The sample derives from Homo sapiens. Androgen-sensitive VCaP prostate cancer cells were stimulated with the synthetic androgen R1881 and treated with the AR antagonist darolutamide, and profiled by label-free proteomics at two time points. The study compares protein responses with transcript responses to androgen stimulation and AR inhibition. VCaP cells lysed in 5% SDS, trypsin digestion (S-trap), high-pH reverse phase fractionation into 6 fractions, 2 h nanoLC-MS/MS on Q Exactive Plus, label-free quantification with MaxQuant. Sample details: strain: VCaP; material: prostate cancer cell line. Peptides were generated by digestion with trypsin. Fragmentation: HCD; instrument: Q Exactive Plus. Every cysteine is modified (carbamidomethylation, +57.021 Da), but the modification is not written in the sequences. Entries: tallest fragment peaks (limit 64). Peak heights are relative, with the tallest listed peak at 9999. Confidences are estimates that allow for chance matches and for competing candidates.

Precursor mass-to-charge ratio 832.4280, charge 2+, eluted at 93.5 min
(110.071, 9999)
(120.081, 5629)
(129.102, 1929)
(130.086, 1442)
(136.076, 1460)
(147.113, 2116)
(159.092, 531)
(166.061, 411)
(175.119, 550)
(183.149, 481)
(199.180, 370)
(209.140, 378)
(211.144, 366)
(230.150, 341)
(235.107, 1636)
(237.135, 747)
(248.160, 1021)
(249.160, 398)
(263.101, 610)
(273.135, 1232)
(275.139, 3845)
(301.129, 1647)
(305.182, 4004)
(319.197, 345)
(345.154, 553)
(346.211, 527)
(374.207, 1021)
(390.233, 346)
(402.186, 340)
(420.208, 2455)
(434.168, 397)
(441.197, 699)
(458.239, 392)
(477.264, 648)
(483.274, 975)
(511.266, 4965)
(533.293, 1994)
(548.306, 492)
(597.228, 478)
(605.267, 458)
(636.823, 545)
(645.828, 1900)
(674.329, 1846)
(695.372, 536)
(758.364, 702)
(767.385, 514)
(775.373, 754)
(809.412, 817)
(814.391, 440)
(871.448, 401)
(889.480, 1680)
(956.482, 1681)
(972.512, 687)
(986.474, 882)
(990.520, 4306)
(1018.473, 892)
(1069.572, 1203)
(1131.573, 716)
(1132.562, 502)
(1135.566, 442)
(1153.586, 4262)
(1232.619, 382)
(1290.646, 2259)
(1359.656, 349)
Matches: {"(fo)-VFVHYTGWLLDGTK": "fairly confident"}
Modifications: formylation on the N-terminus; Molecular formula: C80H114N18O21; Theoretical neutral mass: 1662.8406 Da; Mass error: +0.5 ppm; Share of listed intensity explained: 79%; Bond coverage: 11 of 13; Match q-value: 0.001; Source protein: Peptidyl-prolyl cis-trans isomerase FKBP4 (FKBP4, Q02790); Protein's organism: Homo sapiens; Neutral mass: 1662.841 Da
Ion assignments: {"imm(H)": 110.07, "imm(F)": 120.08, "b4+": 511.27, "y9+": 990.52, "y10+": 1153.59, "y3+": 305.18, "b2+": 275.14, "y4+": 420.21, "y11+": 1290.65, "y1+": 147.11, "y5+": 533.29, "y1-H2O+": 129.10, "y11++": 645.83, "b5+": 674.33, "y8+": 889.48, "internal HY": 301.13, "imm(Y)": 136.08, "y1-NH3+": 130.09, "internal HY-CO": 273.14, "y2+": 248.16, "b3+": 374.21, "a4+": 483.27, "b8+": 1018.47, "b6+": 775.37, "internal VH": 237.14, "y9-H2O+": 972.51, "internal TGW": 345.15, "y11-H2O++": 636.82, "imm(W)": 159.09, "a3+": 346.21, "b7-H2O+": 814.39, "internal TGWL": 458.24, "internal VH-CO": 209.14, "y2-H2O+": 230.15}